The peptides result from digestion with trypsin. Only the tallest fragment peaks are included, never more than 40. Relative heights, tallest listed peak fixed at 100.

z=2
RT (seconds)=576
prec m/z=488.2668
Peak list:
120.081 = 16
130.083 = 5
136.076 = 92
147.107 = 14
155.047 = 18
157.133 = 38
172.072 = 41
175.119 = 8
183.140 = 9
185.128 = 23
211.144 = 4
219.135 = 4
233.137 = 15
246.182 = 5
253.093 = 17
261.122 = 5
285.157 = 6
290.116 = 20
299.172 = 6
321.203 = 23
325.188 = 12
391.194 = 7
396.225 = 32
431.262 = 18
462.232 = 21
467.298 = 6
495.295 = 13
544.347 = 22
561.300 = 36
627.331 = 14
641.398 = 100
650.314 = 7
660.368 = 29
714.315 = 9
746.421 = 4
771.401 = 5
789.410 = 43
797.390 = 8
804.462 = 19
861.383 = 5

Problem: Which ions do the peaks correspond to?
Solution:
246.182 y2 +VK
431.262 y4 +NA
544.347 y5 +I
641.398 y6 +P
321.203 y6²⁺
804.462 y7 +Y
172.072 b2 +GN
155.047 b2-NH3
211.144 int. PI
261.122 int. YP
285.157 int. NAV
299.172 int. INA
325.188 int. PIN
396.225 int. PINA
495.295 int. PINAV
136.076 immonium Y

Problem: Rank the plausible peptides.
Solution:
1) GNYPINAVK, probability 0.99

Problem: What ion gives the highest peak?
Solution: For m/z 641.398, the assignment is y6: the last 6 residues (PINAVK), charge 1+.

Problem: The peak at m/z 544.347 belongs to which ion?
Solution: Peak m/z 544.347 -> y5: the last 5 residues (INAVK), charge 1+.